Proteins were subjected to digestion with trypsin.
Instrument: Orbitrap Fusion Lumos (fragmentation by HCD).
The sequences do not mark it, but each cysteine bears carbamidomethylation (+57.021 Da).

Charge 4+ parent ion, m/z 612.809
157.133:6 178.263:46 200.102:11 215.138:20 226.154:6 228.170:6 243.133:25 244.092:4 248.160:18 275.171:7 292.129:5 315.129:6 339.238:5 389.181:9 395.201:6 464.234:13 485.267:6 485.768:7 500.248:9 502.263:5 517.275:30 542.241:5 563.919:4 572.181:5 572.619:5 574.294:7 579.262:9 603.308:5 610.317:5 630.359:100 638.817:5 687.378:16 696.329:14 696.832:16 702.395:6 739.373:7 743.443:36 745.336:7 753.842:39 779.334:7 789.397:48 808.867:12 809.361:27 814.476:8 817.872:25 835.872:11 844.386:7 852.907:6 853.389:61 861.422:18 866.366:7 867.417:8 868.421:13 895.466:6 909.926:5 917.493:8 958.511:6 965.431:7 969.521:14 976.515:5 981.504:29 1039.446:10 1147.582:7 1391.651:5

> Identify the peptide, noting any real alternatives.
KPYQLIAQDN[Deamidated]ETEKPIDSETK [99%]

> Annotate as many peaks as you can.
ion	m/z
AQ internal	200.102
b2	226.154
QD internal	244.092
y2	248.160
YQ internal	292.129
AQD internal	315.129
KPI internal	339.238
PYQ internal	389.181
y7++	395.201
y4	464.234
b4-NH3	500.248
PYQL internal	502.263
b4	517.275
PIDSE internal	542.241
y10++	574.294
y5	579.262
b5	630.359
y11++	638.817
y12++	696.329
y12++ isotope	696.832
b6	743.443
y13++	753.842
y7	789.397
y14-H2O++	808.867
y14-NH3++	809.361
b7	814.476
y14++	817.872
y15-H2O++	844.386
y15++	853.389
y16++	909.926
y8	917.493
y10	1147.582
y12	1391.651

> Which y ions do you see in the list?
y2, y4, y5, y7, y8, y10, y11, y12, y13, y14, y15 and y16.

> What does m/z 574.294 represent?
m/z 574.294: y10++, the last 10 residues (TEKPIDSETK), charge 2+.

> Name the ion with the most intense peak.
The ion observed at m/z 630.359 is b5. It represents the first 5 residues (KPYQL), charge 1+.